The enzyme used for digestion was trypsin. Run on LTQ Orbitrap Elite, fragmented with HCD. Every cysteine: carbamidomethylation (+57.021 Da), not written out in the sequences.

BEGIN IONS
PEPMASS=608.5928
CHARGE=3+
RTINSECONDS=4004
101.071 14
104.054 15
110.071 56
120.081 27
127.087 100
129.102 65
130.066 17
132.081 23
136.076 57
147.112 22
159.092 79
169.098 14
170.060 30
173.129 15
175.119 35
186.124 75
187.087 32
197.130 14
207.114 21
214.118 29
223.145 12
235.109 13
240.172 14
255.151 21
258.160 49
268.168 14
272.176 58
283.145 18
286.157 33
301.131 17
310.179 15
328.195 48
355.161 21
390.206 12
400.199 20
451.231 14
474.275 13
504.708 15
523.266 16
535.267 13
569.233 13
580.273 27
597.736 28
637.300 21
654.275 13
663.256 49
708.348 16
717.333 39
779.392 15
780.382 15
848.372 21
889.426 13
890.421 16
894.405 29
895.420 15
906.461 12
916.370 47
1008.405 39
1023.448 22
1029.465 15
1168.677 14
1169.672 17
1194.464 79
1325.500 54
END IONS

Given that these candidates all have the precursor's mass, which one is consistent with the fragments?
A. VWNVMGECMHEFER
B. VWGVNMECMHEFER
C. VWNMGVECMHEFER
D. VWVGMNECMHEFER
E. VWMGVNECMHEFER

Candidate A: VWNVMGECMHEFER. b and y ion matches: 14 for A, 9 for B, 10 for C, 9 for D and 9 for E.

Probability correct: 99%
Explained peaks:
  159.092 imm(W)
  1194.464 y9
  110.071 imm(H)
  1325.500 y10
  663.256 y10^2+
  258.160 a2
  1008.405 y7
  717.333 y5
  175.119 y1
  286.157 b2
  597.736 y9^2+
  580.273 y4
  120.081 imm(F)
  848.372 y6
  400.199 b3
  504.708 y7^2+
  104.054 imm(M)
  451.231 y3
  569.233 y8^2+